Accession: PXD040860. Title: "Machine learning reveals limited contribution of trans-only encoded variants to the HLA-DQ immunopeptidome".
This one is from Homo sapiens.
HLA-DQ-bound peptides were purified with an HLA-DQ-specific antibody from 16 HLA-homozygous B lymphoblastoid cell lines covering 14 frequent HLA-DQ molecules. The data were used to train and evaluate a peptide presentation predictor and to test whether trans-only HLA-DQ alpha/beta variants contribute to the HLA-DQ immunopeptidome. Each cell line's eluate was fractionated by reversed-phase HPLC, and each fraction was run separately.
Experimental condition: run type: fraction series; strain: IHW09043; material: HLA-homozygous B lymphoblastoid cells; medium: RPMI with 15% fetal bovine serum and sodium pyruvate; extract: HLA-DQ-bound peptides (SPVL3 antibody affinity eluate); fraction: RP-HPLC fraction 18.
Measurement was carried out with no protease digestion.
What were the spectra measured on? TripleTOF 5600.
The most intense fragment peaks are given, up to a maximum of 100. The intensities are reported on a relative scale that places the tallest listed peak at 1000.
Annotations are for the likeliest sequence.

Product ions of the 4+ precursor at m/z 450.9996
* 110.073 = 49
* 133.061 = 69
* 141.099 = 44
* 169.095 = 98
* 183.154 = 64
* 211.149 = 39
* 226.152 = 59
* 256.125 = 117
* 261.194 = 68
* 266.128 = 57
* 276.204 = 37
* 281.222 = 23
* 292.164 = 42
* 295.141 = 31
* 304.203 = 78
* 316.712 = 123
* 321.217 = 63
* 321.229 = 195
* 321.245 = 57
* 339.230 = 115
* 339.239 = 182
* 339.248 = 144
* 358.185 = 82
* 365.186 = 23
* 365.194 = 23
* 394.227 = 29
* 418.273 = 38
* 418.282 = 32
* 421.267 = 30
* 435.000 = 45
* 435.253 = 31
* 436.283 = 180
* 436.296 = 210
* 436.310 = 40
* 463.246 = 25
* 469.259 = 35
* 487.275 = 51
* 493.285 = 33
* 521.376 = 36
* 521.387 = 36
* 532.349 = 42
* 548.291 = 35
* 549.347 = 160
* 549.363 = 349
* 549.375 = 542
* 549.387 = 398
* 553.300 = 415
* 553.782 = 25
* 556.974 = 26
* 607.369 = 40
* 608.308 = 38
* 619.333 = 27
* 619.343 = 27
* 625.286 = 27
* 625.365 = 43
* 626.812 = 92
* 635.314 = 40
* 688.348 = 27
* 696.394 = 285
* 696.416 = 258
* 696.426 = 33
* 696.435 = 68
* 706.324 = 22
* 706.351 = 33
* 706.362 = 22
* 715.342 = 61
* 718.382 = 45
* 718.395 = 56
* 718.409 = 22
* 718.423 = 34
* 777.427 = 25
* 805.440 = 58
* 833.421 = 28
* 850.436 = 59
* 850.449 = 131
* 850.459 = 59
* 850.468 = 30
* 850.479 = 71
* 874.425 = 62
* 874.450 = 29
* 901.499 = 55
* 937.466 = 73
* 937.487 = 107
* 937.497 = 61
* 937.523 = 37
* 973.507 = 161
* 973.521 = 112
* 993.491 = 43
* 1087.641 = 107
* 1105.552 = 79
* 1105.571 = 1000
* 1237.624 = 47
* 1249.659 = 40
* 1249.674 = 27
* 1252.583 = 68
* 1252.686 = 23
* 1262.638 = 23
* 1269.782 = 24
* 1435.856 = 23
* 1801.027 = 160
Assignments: y1 at 133.061; y8 at 850.449; y9 at 937.487; y11 at 1105.571; y11++ at 553.300; y12++ at 626.812; b2 at 226.152; b3 at 339.239; b4 at 436.296; b5 at 549.375; b6 at 696.416; b16+++ at 556.974; y6-NH3 at 608.308; y8-NH3 at 833.421; b3-H2O at 321.229; b4-H2O at 418.282; b5-NH3 at 532.349; parent-CH4SO++++ at 435.000; int(GHAV) at 365.194; int(PQKGH) at 548.291; int(PQKGHA) at 619.333; H immonium at 110.073; parent-CH4SO++++ 13C at 435.253
Best match: KPIPIM[Oxidation]PASPQKGHAVN (0.99)
Calculated mass: 1799.9716 Da | Share of listed intensity explained: 41% | Organism: Homo sapiens | Measured neutral mass: 1799.969 Da